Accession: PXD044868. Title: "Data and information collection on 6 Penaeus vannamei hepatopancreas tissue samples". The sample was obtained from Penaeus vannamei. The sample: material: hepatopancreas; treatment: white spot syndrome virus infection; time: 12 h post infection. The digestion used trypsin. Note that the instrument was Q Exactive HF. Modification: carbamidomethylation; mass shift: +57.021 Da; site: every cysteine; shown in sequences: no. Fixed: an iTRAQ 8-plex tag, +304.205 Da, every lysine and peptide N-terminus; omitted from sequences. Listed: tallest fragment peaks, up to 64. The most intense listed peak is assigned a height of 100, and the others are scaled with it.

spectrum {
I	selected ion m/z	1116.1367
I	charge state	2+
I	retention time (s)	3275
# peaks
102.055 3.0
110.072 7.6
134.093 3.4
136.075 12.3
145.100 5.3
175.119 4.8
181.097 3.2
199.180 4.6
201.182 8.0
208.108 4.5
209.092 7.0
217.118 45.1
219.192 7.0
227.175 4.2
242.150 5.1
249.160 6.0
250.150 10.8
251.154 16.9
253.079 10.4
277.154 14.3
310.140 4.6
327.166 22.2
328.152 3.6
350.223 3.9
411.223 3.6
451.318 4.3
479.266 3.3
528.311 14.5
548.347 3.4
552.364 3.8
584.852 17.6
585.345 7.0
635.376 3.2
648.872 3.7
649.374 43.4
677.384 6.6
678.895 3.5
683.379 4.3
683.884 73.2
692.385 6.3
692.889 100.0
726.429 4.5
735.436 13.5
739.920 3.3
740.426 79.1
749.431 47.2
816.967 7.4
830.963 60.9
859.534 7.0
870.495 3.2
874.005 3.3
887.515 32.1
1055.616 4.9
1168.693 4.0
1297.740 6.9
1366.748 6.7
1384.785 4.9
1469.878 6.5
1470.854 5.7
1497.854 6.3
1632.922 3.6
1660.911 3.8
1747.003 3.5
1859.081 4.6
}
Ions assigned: 217.118 is y2 +PT | 548.347 is b2 +SR | 677.384 is b3 +E | 1055.616 is b7 | 1168.693 is b8 +L | 584.852 is b8^2+ | 1297.740 is b9 +E | 649.374 is b9^2+ | 692.889 is b10^2+ +S | 1497.854 is b11 +I | 749.431 is b11^2+ | 1660.911 is b12 +Y | 830.963 is b12^2+ | 102.055 is y1-H2O | 327.166 is y3-H2O | 328.152 is y3-NH3 | 870.495 is b5-NH3 | 683.884 is b10-H2O^2+ | 740.426 is b11-H2O^2+ | 1632.922 is a12 | 199.180 is int(LI-CO) | 227.175 is int(LI) | 242.150 is int(IQ) | 249.160 is int(IY-CO) | 277.154 is int(IY) | 411.223 is int(PALE) | 136.075 is imm(Y)
Suggested sequence: SREPLPALESIYLIQPT 99%
Modified residues: only the fixed ones
Error: +3.3 ppm
Intensity explained: 70%
Protein's organism: Penaeus vannamei
Measured neutral mass: 2230.259 Da
Peptide ends: one end was not made by the enzyme